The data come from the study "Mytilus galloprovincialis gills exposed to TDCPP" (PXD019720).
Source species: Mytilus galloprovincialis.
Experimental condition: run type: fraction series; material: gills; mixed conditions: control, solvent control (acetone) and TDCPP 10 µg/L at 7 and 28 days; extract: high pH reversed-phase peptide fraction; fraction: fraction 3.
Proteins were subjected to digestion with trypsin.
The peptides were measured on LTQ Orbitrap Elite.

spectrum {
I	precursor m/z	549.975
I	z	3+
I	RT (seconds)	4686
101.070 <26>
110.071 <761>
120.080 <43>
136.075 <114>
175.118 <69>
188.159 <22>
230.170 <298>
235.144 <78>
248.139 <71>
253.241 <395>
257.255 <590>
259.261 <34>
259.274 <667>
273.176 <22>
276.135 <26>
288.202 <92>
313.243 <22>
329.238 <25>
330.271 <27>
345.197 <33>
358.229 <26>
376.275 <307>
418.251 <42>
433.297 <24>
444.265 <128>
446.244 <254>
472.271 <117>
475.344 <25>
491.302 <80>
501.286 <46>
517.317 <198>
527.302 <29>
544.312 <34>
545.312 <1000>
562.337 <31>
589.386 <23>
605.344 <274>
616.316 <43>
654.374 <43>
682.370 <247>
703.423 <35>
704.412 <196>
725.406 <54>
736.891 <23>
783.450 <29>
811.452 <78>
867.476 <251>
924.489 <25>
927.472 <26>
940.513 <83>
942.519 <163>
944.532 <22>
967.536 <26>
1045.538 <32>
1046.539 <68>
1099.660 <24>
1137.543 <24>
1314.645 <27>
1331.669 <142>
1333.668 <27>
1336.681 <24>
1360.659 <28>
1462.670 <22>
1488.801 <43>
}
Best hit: (+229.16)-DTVHVYVNDK(+229.16) [0.99]
Modified residues: a TMT 6/10/11-plex tag on the N-terminus and a TMT 6/10/11-plex tag on K10
Chemical formula: C68[13C]8H120N16[15N]2O22
Calculated mass: 1646.9034 Da
Intensity explained: 53%
Cleavages seen: 9 of 9
Residues the ladder does not order: none
Peak annotations:
376.275: y(1)
491.302: y(2)
605.344: y(3)
704.412: y(4)
867.476: y(5)
345.197: b(1)
446.244: b(2)
545.312: b(3)
682.370: b(4)
527.302: b(3)-H2O
418.251: a(2)
517.317: a(3)
654.374: a(4)
110.071: immonium H
136.075: immonium Y
230.170: cleaved tag